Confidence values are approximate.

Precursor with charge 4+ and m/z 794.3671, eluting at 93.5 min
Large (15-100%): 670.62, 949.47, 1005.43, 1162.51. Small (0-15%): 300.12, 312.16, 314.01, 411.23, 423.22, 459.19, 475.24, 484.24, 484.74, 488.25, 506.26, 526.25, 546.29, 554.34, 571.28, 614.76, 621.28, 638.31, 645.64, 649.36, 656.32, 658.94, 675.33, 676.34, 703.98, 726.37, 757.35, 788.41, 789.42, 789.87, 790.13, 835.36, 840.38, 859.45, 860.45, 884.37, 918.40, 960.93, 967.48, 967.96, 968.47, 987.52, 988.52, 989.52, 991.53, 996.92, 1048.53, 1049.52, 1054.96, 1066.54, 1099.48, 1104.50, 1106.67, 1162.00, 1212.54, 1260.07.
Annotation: 571.28 (y(4)), 757.35 (y(5)), 459.19 (y(6) 2+), 835.36 (y(12) 2+), 1005.43 (y(15) 2+), 670.62 (y(15) 3+), 1054.96 (y(16) 2+), 1104.50 (y(17) 2+), 1162.00 (y(18) 2+), 1260.07 (y(20) 2+), 840.38 (y(20) 3+), 656.32 (b(6)), 967.48 (b(9)), 1066.54 (b(10)), 884.37 (y(13)-NH3 2+), 996.92 (y(15)-NH3 2+), 423.22 (b(4)-NH3), 638.31 (b(6)-H2O), 949.47 (b(9)-H2O), 1048.53 (b(10)-H2O), 1049.52 (b(10)-NH3), 789.87 (precursor-H2O 4+), 312.16 (internal-DPV), 411.23 (internal-PVDV), 968.47 (b(9) isotope), 1162.51 (y(18) 2+ isotope)
Best match: QPLTTDPVDVVPQDGRNDFYC(cam)WVC(cam)HR (fairly confident)
Mass error: -1.7 ppm; Bonds covered: 9 of 25; Taxon: Homo sapiens; Precursor neutral mass: 3173.439 Da; Order taken from the database: Q1-D6, P7-V8, P12-D14, G15-Y20, V23-R26

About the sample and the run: The sample analysed here came from Homo sapiens. Experimental condition: strain: U2OS; treatment: hydroxyurea; time: 2 h; extract: His10-SUMO-2 conjugate purification (denaturing). Proteolytic enzyme: trypsin. Fragmentation was carried out by HCD.